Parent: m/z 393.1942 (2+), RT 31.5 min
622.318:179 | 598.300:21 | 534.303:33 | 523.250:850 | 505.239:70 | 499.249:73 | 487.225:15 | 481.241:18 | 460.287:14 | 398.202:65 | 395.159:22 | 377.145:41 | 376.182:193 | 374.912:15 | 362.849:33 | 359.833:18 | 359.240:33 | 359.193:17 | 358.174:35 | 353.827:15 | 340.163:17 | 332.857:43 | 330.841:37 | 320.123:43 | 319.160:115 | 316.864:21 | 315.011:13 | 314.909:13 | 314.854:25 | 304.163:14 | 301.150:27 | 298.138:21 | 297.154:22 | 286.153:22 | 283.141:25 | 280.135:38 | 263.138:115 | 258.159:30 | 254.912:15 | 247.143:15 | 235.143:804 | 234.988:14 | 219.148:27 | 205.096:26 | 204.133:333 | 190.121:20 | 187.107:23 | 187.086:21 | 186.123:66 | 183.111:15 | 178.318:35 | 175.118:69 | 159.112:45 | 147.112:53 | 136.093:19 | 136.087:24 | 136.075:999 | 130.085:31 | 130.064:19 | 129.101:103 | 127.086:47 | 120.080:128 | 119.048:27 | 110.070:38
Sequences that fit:
  YVFGDGK [99%]
PTMs: none
Explained intensity: 79%
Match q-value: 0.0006
Peak annotations: 147.11 y1, 204.13 y2, 319.16 y3, 376.18 y4, 523.25 y5, 622.32 y6, 263.14 b2, 129.10 y1-H2O, 130.09 y1-NH3, 186.12 y2-H2O, 187.11 y2-NH3, 301.15 y3-H2O, 358.17 y4-H2O, 505.24 y5-H2O, 235.14 a2, 205.10 internal-FG, 219.15 internal-VF-CO, 247.14 internal-VF, 304.16 internal-VFG, 320.12 internal-FGD, 377.15 internal-FGDG, 120.08 Imm-F, 136.08 Imm-Y

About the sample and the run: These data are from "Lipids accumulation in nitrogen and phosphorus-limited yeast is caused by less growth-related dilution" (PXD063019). The study's record names Yarrowia lipolytica and Rhodotorula toruloides. Proteolytic enzyme: trypsin. Fragmented by HCD.